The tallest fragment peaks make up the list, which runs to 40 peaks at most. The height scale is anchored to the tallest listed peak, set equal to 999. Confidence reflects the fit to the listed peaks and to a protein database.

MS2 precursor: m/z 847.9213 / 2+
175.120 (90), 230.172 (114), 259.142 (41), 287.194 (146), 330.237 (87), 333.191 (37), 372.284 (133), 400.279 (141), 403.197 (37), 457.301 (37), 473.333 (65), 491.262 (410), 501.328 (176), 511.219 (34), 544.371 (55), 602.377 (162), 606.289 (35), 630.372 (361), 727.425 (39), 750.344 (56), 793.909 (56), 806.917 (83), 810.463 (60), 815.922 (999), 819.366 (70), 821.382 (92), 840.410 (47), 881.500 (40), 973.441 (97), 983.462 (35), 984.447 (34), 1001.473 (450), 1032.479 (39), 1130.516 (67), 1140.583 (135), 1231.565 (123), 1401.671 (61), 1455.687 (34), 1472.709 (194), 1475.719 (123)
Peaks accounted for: {"y1": 175.120, "y3": 333.191, "y5": 491.262, "y6": 606.289, "y8": 750.344, "y9": 821.382, "b1": 287.194, "b2": 400.279, "b3": 501.328, "b4": 630.372, "b5": 727.425, "y2-NH3": 259.142, "y4-NH3": 403.197, "y11-CH4SO": 1001.473, "y12-CH4SO": 1130.516, "y13-CH4SO": 1231.565, "b6-CH4SO": 810.463, "b7-CH4SO": 881.500, "b10-CH4SO": 1140.583, "b13-H2O": 1401.671, "a2": 372.284, "a3": 473.333, "a4": 602.377, "parent-CH4SO 2+": 815.922, "whole tag": 230.172}
Proposed peptides:
- [+229.1629]-GLTEPM[+15.9949]AGSDASGTR - 0.99
Modified residues: a TMT 6/10/11-plex tag on the N-terminus and oxidation on M6
Elemental formula: C65[13C]4H116N19[15N]O27S
Monoisotopic mass: 1693.8144 Da
Mass error: +8.0 ppm
Bond coverage: 11 of 14
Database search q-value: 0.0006
Organism: Desulfitobacterium hafniense
Observed mass: 1693.828 Da

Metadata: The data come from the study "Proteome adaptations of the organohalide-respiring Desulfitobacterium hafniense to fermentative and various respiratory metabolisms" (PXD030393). Organism: Desulfitobacterium hafniense DCB-2. Sample conditions: strain: DCB-2; material: cells; extract: OFF-Gel peptide fraction; fraction: 01. Protein digestion was performed with trypsin. Measured on Orbitrap Fusion Lumos (HCD).